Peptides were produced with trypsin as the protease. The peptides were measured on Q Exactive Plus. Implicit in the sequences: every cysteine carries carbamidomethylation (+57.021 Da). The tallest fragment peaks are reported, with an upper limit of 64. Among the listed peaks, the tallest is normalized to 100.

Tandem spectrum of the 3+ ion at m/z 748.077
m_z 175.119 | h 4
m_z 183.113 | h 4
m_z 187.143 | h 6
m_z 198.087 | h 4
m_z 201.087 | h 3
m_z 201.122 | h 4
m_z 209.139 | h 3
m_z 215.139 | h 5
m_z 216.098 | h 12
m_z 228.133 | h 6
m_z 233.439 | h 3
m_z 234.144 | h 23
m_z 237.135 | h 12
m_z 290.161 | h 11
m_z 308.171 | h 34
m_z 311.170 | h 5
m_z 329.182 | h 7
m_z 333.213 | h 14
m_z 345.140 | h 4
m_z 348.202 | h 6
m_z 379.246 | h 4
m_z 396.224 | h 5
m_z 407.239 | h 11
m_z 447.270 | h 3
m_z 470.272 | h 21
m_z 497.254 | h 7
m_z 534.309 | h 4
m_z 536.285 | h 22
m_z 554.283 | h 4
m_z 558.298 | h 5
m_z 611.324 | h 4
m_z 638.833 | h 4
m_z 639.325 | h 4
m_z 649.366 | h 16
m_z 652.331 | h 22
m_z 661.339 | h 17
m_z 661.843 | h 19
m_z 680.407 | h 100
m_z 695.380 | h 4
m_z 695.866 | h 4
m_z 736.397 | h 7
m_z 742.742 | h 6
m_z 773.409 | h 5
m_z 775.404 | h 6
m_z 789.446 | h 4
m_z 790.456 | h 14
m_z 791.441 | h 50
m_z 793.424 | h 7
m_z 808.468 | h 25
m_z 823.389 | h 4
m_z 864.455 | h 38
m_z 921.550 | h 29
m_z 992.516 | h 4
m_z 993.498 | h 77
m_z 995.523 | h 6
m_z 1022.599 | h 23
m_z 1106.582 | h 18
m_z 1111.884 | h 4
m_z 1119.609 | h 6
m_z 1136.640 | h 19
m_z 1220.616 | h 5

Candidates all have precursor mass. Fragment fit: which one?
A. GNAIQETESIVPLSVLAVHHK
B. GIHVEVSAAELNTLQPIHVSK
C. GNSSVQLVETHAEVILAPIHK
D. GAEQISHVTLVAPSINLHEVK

B.

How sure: 99%
Assigned peaks: 187.143: int TL-CO, 198.087: int NT-H2O, 201.087: int AE, 209.139: int HV-CO, 215.139: int TL, 216.098: int NT, 228.133: int LN, 234.144: y2, 237.135: int HV, 290.161: b3-H2O, 308.171: b3, 311.170: int LNT-H2O, 329.182: int LNT, 333.213: y3, 348.202: int PIH, 379.246: a4, 396.224: y7-NH3^2, 407.239: b4, 447.270: int PIHV, 470.272: y4, 497.254: b10^2, 536.285: b5, 652.331: b13-H2O^2, 661.339: b13^2, 661.843: b13^2 13C, 680.407: y6, 775.404: b8-H2O, 790.456: y7-H2O, 791.441: y7-NH3, 793.424: b8, 808.468: y7, 864.455: b9, 921.550: y8, 993.498: b10, 1022.599: y9, 1106.582: b11, 1119.609: y10-NH3, 1136.640: y10, 1220.616: b12